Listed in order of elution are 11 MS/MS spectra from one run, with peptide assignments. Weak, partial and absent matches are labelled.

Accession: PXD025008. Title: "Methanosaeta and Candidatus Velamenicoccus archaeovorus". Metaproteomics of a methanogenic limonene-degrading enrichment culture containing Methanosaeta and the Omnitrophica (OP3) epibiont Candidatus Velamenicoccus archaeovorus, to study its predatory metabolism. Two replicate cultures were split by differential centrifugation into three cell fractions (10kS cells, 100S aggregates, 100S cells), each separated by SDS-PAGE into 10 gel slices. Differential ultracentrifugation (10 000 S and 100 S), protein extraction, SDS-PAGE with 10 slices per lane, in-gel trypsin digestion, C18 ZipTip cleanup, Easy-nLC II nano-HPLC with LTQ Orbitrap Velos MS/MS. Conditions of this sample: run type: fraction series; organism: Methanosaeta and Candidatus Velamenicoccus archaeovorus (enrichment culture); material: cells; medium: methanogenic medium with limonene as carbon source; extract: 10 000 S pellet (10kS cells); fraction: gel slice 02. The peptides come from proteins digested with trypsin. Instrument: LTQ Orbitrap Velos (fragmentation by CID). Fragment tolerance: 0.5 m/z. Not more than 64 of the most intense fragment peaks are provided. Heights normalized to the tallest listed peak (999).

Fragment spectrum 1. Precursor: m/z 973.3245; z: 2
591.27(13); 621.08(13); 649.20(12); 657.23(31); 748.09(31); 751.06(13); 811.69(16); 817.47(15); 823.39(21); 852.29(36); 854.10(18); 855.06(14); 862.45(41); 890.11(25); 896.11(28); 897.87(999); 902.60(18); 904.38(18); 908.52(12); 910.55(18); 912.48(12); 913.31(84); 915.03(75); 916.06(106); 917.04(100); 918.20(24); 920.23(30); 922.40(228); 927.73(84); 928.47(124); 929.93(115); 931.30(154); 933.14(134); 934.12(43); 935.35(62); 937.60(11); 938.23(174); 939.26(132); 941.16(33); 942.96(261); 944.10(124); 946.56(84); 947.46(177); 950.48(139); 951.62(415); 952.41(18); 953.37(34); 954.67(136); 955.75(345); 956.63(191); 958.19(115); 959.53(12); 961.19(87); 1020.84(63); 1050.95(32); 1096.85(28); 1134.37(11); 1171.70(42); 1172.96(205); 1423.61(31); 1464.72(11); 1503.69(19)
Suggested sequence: no confident match
Measured neutral mass: 1944.634 Da

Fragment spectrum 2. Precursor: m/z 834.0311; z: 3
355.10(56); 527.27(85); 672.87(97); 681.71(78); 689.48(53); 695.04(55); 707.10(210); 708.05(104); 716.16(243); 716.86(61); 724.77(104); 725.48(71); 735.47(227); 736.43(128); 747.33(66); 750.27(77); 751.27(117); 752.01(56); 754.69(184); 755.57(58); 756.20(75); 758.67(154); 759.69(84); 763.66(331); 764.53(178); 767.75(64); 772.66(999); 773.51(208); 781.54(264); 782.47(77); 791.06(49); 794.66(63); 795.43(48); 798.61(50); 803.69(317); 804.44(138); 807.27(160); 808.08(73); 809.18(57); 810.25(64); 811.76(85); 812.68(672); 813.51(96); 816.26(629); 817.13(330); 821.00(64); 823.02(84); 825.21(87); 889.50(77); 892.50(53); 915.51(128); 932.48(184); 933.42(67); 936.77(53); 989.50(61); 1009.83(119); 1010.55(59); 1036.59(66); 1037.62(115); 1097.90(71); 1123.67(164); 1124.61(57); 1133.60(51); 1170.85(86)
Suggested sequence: no reliable match
Measured neutral mass: 2499.071 Da

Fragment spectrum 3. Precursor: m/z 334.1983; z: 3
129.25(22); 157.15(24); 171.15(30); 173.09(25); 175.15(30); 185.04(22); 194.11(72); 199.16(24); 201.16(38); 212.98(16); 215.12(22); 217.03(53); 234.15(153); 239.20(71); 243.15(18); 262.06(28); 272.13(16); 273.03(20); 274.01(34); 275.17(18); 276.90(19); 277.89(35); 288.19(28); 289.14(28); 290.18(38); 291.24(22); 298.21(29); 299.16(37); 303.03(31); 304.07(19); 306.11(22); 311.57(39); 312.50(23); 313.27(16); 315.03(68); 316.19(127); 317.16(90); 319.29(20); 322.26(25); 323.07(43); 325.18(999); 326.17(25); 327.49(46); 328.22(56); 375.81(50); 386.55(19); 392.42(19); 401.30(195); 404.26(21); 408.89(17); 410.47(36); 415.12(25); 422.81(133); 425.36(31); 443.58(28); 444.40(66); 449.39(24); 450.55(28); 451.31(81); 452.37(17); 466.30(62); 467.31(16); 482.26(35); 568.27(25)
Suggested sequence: none found
Measured neutral mass: 999.573 Da

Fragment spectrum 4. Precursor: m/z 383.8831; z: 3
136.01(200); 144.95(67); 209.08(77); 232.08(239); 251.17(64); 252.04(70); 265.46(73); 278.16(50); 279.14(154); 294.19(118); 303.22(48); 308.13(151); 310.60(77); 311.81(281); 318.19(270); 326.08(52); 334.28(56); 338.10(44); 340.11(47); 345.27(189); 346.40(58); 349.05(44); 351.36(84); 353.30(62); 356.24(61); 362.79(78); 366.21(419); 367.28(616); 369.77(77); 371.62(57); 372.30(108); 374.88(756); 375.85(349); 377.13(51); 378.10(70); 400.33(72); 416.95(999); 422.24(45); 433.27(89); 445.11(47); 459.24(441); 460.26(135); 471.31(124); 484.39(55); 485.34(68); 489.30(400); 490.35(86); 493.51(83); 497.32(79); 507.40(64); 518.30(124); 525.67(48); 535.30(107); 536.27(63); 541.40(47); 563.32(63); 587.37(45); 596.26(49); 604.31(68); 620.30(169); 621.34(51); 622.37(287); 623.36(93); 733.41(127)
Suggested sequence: none found
Measured neutral mass: 1148.627 Da

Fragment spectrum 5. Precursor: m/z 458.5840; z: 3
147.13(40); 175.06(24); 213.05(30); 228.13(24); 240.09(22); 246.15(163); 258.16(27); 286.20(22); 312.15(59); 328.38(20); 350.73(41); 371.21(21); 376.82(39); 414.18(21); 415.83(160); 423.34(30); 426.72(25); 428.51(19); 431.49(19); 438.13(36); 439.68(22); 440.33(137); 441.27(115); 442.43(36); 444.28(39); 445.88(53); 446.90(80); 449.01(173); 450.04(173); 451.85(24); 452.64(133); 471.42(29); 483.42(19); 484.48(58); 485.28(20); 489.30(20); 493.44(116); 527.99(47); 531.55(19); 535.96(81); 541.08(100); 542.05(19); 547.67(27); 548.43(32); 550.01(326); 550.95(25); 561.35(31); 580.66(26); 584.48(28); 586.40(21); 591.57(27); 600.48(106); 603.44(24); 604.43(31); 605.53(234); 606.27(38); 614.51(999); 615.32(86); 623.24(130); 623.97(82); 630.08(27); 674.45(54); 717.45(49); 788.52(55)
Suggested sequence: ERREEIATLEK (probable)
Molecular formula: C57H100N18O21
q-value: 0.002
Measured neutral mass: 1372.730 Da
Order not fixed by the main ion series: R2-E5, A7-T8
Peaks accounted for: y1 = 147.13; b5++ = 350.73; y3-H2O = 371.21; y10+++ = 415.83; precursor-H2O+++ = 452.64; b8++ = 493.44; y9-H2O++ = 535.96; b9-H2O++ = 541.08; b9++ = 550.01; y5 = 561.35; b10-H2O++ = 605.53; b10++ = 614.51; y10++ = 623.24; y6 = 674.45

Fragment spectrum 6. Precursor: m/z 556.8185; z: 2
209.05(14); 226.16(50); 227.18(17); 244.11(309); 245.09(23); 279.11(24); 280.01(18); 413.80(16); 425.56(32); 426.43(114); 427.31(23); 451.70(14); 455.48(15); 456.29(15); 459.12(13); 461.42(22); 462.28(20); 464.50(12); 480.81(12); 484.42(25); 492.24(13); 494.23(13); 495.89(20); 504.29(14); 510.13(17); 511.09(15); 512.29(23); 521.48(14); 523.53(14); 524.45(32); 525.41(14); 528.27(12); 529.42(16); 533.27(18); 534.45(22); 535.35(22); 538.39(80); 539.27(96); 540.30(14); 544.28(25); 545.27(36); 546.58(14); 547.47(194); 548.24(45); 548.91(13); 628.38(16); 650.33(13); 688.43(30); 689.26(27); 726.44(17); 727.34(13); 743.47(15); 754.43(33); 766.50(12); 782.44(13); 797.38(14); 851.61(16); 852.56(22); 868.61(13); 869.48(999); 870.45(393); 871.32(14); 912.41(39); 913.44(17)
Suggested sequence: no reliable match
Measured neutral mass: 1111.622 Da

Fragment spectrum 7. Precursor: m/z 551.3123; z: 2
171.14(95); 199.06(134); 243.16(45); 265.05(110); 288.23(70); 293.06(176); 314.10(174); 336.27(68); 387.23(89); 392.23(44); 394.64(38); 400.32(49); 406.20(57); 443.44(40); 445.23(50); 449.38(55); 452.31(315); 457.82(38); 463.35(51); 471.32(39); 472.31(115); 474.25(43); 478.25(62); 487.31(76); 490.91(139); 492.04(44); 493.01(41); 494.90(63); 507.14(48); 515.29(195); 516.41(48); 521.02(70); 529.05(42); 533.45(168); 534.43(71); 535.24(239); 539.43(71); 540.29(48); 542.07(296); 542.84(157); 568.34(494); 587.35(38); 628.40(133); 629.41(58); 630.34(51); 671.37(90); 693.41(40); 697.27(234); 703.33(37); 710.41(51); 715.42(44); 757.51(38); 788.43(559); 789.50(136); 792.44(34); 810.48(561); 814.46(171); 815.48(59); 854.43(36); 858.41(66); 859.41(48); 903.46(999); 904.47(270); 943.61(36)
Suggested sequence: unidentified
Measured neutral mass: 1100.610 Da

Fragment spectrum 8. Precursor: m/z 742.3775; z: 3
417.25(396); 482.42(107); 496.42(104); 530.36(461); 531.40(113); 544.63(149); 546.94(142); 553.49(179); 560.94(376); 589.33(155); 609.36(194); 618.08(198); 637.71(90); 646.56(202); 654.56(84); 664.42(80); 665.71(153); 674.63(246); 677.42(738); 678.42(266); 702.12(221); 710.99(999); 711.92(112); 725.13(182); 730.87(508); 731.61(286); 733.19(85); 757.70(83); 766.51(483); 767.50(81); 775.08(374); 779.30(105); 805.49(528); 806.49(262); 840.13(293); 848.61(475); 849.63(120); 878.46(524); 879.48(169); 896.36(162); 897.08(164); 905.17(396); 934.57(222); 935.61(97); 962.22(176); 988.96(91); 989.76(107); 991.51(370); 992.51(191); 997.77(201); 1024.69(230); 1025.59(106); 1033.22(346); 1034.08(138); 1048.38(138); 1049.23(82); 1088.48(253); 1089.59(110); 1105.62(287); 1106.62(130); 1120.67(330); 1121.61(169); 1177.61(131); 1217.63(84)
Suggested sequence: not identified
Measured neutral mass: 2224.111 Da

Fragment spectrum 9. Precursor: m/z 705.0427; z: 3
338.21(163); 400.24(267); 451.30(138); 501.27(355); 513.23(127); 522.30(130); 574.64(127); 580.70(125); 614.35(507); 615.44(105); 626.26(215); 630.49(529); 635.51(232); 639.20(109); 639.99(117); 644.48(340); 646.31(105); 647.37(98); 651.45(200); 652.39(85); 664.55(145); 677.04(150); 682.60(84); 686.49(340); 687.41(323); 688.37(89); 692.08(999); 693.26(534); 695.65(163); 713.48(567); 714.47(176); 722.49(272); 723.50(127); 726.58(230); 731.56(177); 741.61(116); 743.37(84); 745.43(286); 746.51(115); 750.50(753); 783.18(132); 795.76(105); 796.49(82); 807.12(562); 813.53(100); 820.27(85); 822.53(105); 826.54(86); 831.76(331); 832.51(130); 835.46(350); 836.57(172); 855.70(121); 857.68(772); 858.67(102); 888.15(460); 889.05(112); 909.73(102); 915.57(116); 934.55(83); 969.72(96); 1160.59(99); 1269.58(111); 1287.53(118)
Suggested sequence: no peptide assigned
Measured neutral mass: 2112.106 Da

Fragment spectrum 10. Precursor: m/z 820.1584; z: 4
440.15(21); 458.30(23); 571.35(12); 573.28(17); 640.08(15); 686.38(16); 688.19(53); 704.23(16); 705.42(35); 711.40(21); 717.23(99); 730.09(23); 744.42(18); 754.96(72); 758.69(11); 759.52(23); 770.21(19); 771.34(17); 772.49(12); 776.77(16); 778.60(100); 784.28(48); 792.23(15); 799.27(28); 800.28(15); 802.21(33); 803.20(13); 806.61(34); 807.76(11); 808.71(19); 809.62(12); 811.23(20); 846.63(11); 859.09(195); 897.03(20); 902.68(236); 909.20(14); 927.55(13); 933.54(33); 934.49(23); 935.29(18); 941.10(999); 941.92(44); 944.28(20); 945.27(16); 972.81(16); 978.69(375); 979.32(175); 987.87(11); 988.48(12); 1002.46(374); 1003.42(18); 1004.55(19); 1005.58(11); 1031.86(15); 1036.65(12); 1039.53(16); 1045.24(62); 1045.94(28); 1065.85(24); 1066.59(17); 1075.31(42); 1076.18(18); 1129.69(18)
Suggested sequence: GSEALDMLQAISSGHDGALAVLHASSPSDVVSR (confident)
Molecular formula: C137H225N41O50S
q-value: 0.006
Measured neutral mass: 3276.604 Da
Order not fixed by the main ion series: G1-E3, L8-Q9, S13-A24, P27-R33
Peaks accounted for: b5 = 458.30; y21+++ = 688.19; y22+++ = 717.23; y23+++ = 754.96; y7 = 759.52; y24+++ = 778.60; y26+++ = 859.09; y27+++ = 902.68; y9 = 933.54; y9 M+1 = 934.49; y28+++ = 941.10; y29+++ = 978.69; y20-H2O++ = 979.32; y30+++ = 1002.46; y22++ = 1075.31

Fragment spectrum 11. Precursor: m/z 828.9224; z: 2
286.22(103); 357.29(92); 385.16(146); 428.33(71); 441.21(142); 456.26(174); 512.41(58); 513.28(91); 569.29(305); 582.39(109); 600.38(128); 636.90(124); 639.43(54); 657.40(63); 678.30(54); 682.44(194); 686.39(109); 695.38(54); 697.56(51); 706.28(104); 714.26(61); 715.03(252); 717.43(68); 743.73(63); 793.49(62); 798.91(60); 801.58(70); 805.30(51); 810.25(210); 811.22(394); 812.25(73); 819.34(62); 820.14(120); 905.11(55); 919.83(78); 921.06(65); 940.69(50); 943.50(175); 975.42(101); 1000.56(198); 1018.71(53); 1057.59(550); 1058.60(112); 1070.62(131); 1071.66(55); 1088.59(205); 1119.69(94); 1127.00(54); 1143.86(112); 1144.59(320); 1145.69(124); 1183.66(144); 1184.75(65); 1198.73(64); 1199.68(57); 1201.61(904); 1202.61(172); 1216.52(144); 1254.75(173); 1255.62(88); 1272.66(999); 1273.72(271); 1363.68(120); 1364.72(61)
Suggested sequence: unidentified
Measured neutral mass: 1655.830 Da